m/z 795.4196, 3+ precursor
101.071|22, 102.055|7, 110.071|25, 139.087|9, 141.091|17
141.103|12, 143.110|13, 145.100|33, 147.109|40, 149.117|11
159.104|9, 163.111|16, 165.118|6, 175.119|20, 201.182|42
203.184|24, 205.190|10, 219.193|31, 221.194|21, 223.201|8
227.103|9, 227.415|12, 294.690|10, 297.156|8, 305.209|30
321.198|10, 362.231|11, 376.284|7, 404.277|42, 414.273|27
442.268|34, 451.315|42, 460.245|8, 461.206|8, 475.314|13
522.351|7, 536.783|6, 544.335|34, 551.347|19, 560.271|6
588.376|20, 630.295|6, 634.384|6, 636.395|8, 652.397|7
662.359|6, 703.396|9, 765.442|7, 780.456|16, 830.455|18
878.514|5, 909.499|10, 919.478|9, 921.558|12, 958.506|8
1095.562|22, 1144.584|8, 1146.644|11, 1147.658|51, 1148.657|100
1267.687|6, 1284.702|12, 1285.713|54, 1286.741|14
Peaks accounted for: y1+ = 451.315, y2+ = 588.376, y2++ = 294.690, y3+ = 703.396, y5+ = 919.478, y5++ = 460.245, b1+ = 404.277, b2+ = 551.347, b3+ = 652.397, b4+ = 780.456, b5+ = 909.499, b7+ = 1095.562, y7-NH3++ = 536.783, b3-H2O+ = 634.384, a1+ = 376.284, Q immonium = 101.071, E immonium = 102.055, H immonium = 110.071
Candidate: [iTRAQ8plex]-VFTQEADLSGITDDHK[iTRAQ8plex], probability 99%
PTMs: an iTRAQ 8-plex tag on the N-terminus and an iTRAQ 8-plex tag on K16 | Explained intensity: 25% | Cleavages seen: 10 of 15 | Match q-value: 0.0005 | Measured neutral mass: 2383.237 Da | Order not fixed by the main ion series: A6-D7, L8-I11, T12-D13

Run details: Source species: Capra hircus. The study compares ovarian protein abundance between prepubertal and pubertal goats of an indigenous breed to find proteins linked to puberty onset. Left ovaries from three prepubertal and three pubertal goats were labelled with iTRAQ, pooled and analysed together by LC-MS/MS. Experimental condition: strain: Anhui white goat; material: ovary; itraq mix: prepubertal and pubertal ovaries. The proteins had been digested by trypsin. Note that the instrument was Q Exactive HF.